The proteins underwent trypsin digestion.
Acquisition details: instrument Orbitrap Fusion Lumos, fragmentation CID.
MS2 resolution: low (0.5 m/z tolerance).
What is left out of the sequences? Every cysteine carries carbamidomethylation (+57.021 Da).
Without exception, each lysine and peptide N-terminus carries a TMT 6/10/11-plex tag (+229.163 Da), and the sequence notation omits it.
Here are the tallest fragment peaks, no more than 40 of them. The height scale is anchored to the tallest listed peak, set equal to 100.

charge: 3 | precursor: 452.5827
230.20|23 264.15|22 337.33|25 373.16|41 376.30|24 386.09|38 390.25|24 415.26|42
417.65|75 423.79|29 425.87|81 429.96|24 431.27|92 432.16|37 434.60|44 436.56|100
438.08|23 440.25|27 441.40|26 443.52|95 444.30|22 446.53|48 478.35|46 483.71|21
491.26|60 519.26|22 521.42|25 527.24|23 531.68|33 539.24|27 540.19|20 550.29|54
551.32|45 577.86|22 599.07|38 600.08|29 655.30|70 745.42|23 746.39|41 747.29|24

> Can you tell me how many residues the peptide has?
Length: 11 residues.

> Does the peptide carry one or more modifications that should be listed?
None to report.

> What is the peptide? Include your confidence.
1. FNPIGAHASGR (very strong)

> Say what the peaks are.
390.25  y4
527.24  y5
264.15  y5(2+)
655.30  y7
491.26  b2
415.26  b6(2+)
483.71  b7(2+)
519.26  b8(2+)

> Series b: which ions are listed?
b2, b6, b7 and b8.

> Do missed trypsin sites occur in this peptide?
None present.

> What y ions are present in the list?
y4, y5 and y7.

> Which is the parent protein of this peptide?
UDP-glucose 4-epimerase (Gale, A0ABK0L7I7), residues 219 to 229.